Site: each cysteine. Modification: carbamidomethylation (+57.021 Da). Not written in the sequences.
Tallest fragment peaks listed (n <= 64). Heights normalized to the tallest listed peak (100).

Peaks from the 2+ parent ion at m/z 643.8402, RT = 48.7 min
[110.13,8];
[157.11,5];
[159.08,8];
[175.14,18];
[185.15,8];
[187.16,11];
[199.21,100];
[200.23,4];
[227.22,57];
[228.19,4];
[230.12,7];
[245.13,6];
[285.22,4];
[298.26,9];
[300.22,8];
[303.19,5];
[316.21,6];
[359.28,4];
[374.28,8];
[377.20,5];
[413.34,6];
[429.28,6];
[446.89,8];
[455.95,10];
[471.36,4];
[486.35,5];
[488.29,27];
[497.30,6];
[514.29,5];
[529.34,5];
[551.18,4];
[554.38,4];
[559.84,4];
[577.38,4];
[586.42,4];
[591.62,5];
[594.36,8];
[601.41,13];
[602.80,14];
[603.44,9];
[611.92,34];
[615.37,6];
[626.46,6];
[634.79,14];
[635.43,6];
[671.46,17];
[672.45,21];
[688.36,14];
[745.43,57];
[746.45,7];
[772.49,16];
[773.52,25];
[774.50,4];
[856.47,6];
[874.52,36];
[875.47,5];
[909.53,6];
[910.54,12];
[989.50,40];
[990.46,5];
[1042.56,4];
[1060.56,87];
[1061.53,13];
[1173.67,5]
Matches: {"LLADEGSINAQR": "99%"}
Molecular formula: C53H91N17O20 | Calculated mass: 1285.6626 Da | Matched intensity: 65% | Bond coverage: 11 of 11 | Observed mass: 1285.666 Da | Stretches of unproven order: none
Assignments: 157.11: y1-H2O | 175.14: y1 | 199.21: a2 | 227.22: b2 | 285.22: y2-H2O | 298.26: b3 | 303.19: y2 | 374.28: y3 | 413.34: b4 | 471.36: y4-NH3 | 488.29: y4 | 514.29: a5 | 601.41: y5 | 634.79: precursor-H2O++ | 671.46: y6-NH3 | 688.36: y6 | 745.43: y7 | 746.45: y7 M+1 | 856.47: y8-H2O | 874.52: y8 | 875.47: y8 M+1 | 989.50: y9 | 990.46: y9 M+1 | 1042.56: y10-H2O | 1060.56: y10 | 1061.53: y10 M+1 | 1173.67: y11

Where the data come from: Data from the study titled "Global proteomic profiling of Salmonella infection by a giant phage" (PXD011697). Species of origin: Salmonella phage SPN3US. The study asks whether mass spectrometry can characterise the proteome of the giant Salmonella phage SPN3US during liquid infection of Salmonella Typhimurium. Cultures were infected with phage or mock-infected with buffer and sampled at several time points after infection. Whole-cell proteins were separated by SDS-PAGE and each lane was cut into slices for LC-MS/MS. The sample: material: cells; medium: M9CA medium with glucose. Digestion enzyme: trypsin. Run on Orbitrap Fusion Lumos. The fragment scans are low resolution (about ±0.5 m/z).